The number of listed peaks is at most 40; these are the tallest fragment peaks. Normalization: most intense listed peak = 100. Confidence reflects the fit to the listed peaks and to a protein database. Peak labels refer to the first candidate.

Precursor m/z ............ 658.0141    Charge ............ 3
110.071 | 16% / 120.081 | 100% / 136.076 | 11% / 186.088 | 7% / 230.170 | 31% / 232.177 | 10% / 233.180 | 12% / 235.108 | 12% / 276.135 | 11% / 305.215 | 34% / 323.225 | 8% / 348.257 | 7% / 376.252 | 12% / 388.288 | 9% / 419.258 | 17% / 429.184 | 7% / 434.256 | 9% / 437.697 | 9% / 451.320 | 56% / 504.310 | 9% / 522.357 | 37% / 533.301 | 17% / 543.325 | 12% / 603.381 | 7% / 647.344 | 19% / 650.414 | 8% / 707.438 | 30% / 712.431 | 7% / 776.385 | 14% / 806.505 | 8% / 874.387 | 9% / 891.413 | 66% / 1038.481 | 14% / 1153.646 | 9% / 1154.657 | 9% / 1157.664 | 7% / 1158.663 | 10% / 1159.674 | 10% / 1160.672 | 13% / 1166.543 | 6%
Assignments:
- 451.320: y1+ +K(tmtpro)
- 522.357: y2+ +A
- 650.414: y3+ +Q
- 707.438: y4+ +G
- 806.505: y5+ +V
- 419.258: b1+ +(tmtpro)-N
- 533.301: b2+ +N
- 647.344: b3+ +N
- 776.385: b4+ +E
- 891.413: b5+ +D
- 1038.481: b6+ +F
- 1166.543: b7+ +Q
- 874.387: b5-NH3+
- 186.088: int GQ
- 276.135: int FQ
- 120.081: F immonium
- 305.215: whole tag
Rank 1: (tmtpro)-NNNEDFQVGQAK(tmtpro)
Assignment confidence: high, 99%
Next best: n/a
Mods: a TMTpro tag on the N-terminus and a TMTpro tag on K12; Elemental formula: C72[13C]14H136N20[15N]4O28; Monoisotopic mass: 1971.0307 Da; Error: -5.2 ppm; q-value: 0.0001; Specificity: one end was not made by the enzyme

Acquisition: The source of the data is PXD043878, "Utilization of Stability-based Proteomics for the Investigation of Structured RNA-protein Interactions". In terms of species, the sample is from Homo sapiens. Cleavage enzyme: trypsin. Which instrument and fragmentation? Orbitrap Exploris 480 and HCD.